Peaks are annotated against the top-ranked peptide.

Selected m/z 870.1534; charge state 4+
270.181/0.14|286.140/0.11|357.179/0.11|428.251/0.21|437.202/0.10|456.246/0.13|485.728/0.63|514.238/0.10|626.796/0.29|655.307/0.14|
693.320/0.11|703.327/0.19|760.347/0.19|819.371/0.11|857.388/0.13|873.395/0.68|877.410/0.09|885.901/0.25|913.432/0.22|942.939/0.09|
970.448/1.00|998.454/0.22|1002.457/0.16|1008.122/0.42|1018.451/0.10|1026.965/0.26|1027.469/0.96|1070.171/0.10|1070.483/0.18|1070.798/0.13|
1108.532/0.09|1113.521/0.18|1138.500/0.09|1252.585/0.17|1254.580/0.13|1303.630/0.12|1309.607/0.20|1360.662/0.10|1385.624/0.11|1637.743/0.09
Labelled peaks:
703.327,y7
760.347,y8
873.395,y9
437.202,y9^2+
970.448,y10
485.728,y10^2+
1027.469,y11
514.238,y11^2+
1252.585,y13
626.796,y13^2+
1309.607,y14
655.307,y14^2+
1637.743,y18
819.371,y18^2+
1008.122,y33^3+
270.181,b3
456.246,b5
1113.521,b25^2+
1254.580,b28^2+
1138.500,y12-17
428.251,a5
286.140,int(VGE)
Putative peptide: GLVGEP[+15.9949]GP[+15.9949]AGSKGESGNKGEP[+15.9949]GSAGPQGPP[+15.9949]GPSGEEGK (30%); or anything else (70%)
Measured neutral mass: 3476.584 Da

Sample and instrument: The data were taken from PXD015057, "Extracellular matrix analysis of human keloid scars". Organism(s): Homo sapiens. The sample: material: dermis (de-epithelialized skin); extract: 4 M guanidine hydrochloride (integral ECM fraction). Proteins were digested with trypsin. The mass spectrometer was Q Exactive.